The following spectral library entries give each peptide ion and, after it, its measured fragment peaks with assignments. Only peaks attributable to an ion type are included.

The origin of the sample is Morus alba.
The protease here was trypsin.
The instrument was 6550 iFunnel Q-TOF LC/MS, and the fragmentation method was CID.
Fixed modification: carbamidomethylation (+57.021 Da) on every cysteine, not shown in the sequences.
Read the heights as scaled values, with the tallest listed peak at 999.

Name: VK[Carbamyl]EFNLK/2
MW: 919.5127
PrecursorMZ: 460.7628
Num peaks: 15
72.080 999 Imm-V
84.081 207 Imm-K-NH3
86.096 571 Imm-L/I
130.084 209 y1-NH3
147.113 101 y1
254.149 231 b2-NH3
260.197 95 y2
271.179 336 b2
402.711 239 y6-NH3++
411.235 237 y6++
452.257 103 precursor-NH3++
650.346 603 y5
661.322 118 b5
804.411 272 y6-NH3
821.453 100 y6
Reliability: 90%

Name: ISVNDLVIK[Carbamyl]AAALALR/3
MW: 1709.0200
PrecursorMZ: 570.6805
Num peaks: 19
72.079 365 Imm-V
86.097 999 Imm-L/I
282.180 140 b3-H2O
343.220 160 y7++
359.244 158 y3
472.327 550 y4
485.312 363 y9++
543.361 490 y5
548.812 119 b10++
584.340 334 b11++
614.399 482 y6
625.326 130 b6-NH3
642.338 165 b6
685.436 357 y7
724.389 178 b7-NH3
741.404 161 b7
839.504 165 y8-NH3
854.488 120 b8
969.631 125 y9
Reliability: 90%